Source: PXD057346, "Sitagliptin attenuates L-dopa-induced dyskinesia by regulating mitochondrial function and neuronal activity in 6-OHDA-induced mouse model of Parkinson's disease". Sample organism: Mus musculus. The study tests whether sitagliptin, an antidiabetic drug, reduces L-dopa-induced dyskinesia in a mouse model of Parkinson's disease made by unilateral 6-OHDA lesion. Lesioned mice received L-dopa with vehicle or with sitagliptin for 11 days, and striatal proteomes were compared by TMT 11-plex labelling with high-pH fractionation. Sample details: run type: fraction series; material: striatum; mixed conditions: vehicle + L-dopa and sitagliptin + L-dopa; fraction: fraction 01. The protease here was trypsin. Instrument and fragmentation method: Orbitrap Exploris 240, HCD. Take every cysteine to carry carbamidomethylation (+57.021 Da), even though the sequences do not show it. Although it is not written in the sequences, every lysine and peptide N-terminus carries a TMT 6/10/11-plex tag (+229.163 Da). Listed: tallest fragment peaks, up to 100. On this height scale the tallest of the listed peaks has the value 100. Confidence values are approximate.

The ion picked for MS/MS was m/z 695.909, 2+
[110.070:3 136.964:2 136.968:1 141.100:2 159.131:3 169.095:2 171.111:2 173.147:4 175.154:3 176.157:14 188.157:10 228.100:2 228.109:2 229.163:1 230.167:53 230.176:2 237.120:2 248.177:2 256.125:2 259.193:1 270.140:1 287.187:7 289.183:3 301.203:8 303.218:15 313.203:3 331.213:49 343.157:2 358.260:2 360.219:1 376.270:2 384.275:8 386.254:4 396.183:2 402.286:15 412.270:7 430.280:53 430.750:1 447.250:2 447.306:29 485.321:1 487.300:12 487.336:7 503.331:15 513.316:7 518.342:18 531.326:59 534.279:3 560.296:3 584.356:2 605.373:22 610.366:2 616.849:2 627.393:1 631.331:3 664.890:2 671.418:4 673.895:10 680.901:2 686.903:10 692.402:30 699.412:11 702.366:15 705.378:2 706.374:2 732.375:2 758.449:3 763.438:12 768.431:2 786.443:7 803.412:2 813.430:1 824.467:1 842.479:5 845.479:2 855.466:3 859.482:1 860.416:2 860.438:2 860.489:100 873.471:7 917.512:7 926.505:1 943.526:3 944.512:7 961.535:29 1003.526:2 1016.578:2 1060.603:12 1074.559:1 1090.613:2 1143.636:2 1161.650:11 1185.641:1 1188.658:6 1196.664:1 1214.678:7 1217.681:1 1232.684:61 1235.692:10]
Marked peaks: int. VS(-h2o)-CO at 141.100, int. VS(-h2o) at 169.095, cleaved tag at 230.167, int. SVS(-h2o) at 256.125, a1 at 303.218, b1 at 331.213, int. SVS(-h2o)S at 343.157, y1-H2O at 358.260, y1 at 376.270, y2-NH3 at 430.280, y7++ at 430.750, y2 at 447.306, a3 at 503.331, b3-H2O at 513.316, b3 at 531.326, y4 at 605.373, a5 at 671.418, precursor-H2O++ at 686.903, y5 at 692.402, b5 at 699.412, a6 at 758.449, b6-H2O at 768.431, b6 at 786.443, y7-H2O at 842.479, y7 at 860.489, b8-H2O at 926.505, b8 at 944.512, y9 at 1060.603
What it could be: {"TISVS(-h2o)SGTAK": "55%", "TISVS(-h2o)GSTAK": "20%"}
Two adjacent residues could be the other way round.
Measured neutral mass: 1389.803 Da